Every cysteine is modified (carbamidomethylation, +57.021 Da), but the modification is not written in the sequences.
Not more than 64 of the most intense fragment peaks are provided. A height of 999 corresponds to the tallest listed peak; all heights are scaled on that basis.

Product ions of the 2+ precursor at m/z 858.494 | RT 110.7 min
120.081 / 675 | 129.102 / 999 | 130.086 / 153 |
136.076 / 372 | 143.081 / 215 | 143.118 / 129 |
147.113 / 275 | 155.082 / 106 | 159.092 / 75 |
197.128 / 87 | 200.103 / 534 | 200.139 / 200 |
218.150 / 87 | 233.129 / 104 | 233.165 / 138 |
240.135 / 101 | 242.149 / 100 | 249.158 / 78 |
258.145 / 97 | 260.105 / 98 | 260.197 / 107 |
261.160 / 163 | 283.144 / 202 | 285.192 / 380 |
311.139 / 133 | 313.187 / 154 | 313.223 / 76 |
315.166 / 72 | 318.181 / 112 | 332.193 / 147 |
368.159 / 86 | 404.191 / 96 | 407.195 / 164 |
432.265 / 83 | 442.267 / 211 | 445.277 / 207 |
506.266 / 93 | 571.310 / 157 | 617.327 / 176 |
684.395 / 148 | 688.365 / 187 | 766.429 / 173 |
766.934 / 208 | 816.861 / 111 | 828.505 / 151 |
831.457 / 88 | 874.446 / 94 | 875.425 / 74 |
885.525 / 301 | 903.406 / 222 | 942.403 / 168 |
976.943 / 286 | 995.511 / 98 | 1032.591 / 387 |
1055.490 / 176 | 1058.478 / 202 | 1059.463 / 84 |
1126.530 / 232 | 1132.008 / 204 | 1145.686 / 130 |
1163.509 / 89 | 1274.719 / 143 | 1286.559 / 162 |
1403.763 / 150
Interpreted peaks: {"147.11": "y1 +K", "260.20": "y2 +L", "828.51": "y7", "885.53": "y8 +G", "1032.59": "y9 +F", "1145.69": "y10 +I", "1274.72": "y11 +E", "1403.76": "y12 +E", "766.43": "y13++ +K", "313.22": "b3 +IAK", "442.27": "b4 +E", "571.31": "b5 +E", "684.40": "b6 +I", "831.46": "b7 +F", "129.10": "y1-H2O", "130.09": "y1-NH3", "318.18": "internal IFG", "120.08": "F immonium", "766.93": "y13++ isotope"}
Possible peptides:
1. IAKEEIFGPVMQILK - 99%
Modified residues: none
Formula: C80H134N18O21S
Monoisotopic mass: 1714.9692 Da
Protein match: Aldehyde dehydrogenase domain-containing protein (NEMVEDRAFT_v1g245626, A7SJA5)
Organism: Nematostella vectensis
Measured neutral mass: 1714.973 Da
Stretches of unproven order: I1-A2, P9-I13

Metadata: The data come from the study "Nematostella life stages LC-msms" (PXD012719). The material is from Nematostella vectensis. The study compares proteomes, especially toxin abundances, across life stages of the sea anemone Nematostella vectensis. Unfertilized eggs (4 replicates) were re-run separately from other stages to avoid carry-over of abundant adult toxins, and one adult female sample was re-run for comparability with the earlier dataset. The peptides result from digestion with trypsin. Run on Q Exactive, fragmented with HCD.